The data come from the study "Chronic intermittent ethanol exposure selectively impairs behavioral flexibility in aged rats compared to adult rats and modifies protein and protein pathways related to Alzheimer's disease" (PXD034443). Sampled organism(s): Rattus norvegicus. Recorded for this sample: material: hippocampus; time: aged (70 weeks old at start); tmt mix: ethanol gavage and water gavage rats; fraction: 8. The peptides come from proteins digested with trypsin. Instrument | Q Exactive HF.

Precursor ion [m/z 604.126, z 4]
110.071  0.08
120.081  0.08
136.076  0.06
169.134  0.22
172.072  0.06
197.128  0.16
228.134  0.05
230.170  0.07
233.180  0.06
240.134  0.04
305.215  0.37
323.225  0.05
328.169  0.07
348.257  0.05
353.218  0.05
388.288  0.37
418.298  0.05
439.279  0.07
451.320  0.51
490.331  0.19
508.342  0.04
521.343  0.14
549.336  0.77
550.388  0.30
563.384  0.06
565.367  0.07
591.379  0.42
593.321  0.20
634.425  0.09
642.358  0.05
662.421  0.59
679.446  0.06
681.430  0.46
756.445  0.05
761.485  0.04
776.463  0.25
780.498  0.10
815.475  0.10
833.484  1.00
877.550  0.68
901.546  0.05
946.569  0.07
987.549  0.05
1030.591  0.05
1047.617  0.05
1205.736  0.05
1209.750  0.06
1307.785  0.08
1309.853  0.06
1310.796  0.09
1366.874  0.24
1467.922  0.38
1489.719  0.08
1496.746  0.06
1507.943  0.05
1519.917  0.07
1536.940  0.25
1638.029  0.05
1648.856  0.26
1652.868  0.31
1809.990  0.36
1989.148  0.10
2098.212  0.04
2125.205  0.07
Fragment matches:
y1 +K[TMTpro] 451.320
y2 +V 550.388
y3 +M 681.430
y4 +V 780.498
y5 +P 877.550
y5^2 439.279
y6 +K[TMTpro] 1309.853
y7 +G 1366.874
y8 +T 1467.922
y10 +GL 1638.029
b2 +[TMTpro]-PF 549.336
b3 +L 662.421
b4 +N 776.463
b5 +G 833.484
b6 +L 946.569
b7 +T 1047.617
b9 +GK[TMTpro] 1536.940
b5-H2O 815.475
b7-NH3 1030.591
b9-NH3 1519.917
a2 521.343
a3 634.425
internal-PV-CO 169.134
internal-NG 172.072
internal-PV 197.128
internal-LN 228.134
internal-PVM 328.169
internal-GK[TMTpro] 490.331
internal-TGK[TMTpro] 591.379
imm F 120.081
whole tag 305.215
Proposed peptide: [TMTpro]-PFLNGLTGK[TMTpro]PVMVK[TMTpro]
Assignment confidence: 0.99
Chemical formula: C94[13C]21H192N20[15N]6O26S
Monoisotopic mass: 2412.4748 Da
Explained intensity: 71%
Cleavages seen: 12 of 13
From protein: Small nuclear ribonucleoprotein F (Snrpf, A6IFZ1)
Taxon: Rattus norvegicus
Stretches of unproven order: P1-F2